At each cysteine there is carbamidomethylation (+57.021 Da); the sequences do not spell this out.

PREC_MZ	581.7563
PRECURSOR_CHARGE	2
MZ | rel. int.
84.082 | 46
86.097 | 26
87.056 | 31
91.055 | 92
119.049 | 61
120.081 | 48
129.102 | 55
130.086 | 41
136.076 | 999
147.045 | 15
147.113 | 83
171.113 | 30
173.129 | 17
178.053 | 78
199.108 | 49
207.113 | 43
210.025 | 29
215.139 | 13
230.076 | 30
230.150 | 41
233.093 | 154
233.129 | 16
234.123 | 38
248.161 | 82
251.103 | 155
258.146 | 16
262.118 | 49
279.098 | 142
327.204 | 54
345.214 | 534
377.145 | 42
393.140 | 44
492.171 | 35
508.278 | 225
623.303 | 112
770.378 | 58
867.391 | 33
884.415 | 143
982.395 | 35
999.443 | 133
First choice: YDNFDYPTK, almost certain, 99%
Chemical formula: C54H71N11O18
Explained intensity: 85%
Backbone bonds with an ion: 8 of 8
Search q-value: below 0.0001
Precursor neutral mass: 1161.498 Da
Residues the ladder does not order: none
Peak annotations: K-NH3 immonium at 84.08 | N immonium at 87.06 | F immonium at 120.08 | y1-H2O at 129.10 | y1-NH3 at 130.09 | Y immonium at 136.08 | y1 at 147.11 | PT-CO internal at 171.11 | PT internal at 199.11 | DN internal at 230.08 | y2-H2O at 230.15 | NF-CO internal at 234.12 | y2 at 248.16 | a2 at 251.10 | NF internal at 262.12 | b2 at 279.10 | y3-H2O at 327.20 | y3 at 345.21 | DNF internal at 377.15 | b3 at 393.14 | DNFD internal at 492.17 | y4 at 508.28 | y5 at 623.30 | y6 at 770.38 | y7-NH3 at 867.39 | y7 at 884.42 | y8 at 999.44

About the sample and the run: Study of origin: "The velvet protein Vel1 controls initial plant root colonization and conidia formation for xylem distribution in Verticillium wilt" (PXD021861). The origin of the sample is Verticillium dahliae JR2. Sample conditions: strain: JR2; material: mycelium; medium: potato dextrose medium; time: 72 h growth; extract: GFP-Trap affinity pull-down. Protease: trypsin. Instrument used: Q Exactive HF. Peaks come from MaxQuant's processed lists, in which most multiply charged fragments are given as 1+.